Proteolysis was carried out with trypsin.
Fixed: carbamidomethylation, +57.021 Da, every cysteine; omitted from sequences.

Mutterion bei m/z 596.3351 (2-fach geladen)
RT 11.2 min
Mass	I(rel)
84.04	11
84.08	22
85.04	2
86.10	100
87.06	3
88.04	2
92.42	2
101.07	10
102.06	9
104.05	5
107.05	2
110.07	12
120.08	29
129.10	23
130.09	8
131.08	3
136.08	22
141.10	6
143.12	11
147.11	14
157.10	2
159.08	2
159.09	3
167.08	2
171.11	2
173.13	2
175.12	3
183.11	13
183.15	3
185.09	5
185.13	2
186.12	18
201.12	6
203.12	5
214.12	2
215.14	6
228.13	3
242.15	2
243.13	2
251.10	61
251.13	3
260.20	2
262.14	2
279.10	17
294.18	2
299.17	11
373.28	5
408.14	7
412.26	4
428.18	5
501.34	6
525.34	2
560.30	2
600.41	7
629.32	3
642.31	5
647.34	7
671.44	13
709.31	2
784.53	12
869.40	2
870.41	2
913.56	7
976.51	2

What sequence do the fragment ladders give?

For the precursor at m/z 596.3351 in charge state 2+, the neutral mass is 1190.656 Da.

With water plus a proton (19.018) as the starting point, the y ladder from the C-terminus reads:
y1 147.11: +128.09 = K
y2 260.20: +113.09 = L/I
y3 373.28: +113.08 = L/I
y4 501.34: +128.06 = Q
y5 600.41: +99.07 = V
y6 671.44: +71.03 = A
y7 784.53: +113.09 = L/I
y8 913.56: +129.03 = E
Intact peptide (MH+) less the final y ion: 278.10 = a mass that would fit D + Y, or F + M

b series, read from the N-terminus, starting from a proton (1.007):
b2 279.10: +278.09 = a mass that would fit D + Y, or F + M, or M + M(+15.99)
b3 408.14: +129.04 = E

Putting the steps together: [gap 278.09]ELAVQLLK. This is not a full sequence. L is written for L/I.

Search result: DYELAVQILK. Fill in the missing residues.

DY weighs 278.090, for the gap of 278.09.
Peptide mass: 1190.655 Da (calculated).

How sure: very strong
Peak labels: 84.04 (Imm-E-H2O) | 84.08 (Imm-K-NH3) | 86.10 (Imm-L/I) | 88.04 (a1) | 101.07 (Imm-Q) | 102.06 (Imm-E) | 129.10 (y1-H2O) | 130.09 (y1-NH3) | 136.08 (Imm-Y) | 143.12 (int AV-CO) | 147.11 (y1) | 171.11 (int AV) | 185.13 (int LA) | 215.14 (int EL-CO) | 228.13 (int VQ) | 242.15 (int QI) | 243.13 (int EL) | 251.10 (a2) | 260.20 (y2) | 279.10 (b2) | 299.17 (int AVQ) | 373.28 (y3) | 408.14 (b3) | 501.34 (y4) | 600.41 (y5) | 671.44 (y6) | 784.53 (y7) | 913.56 (y8)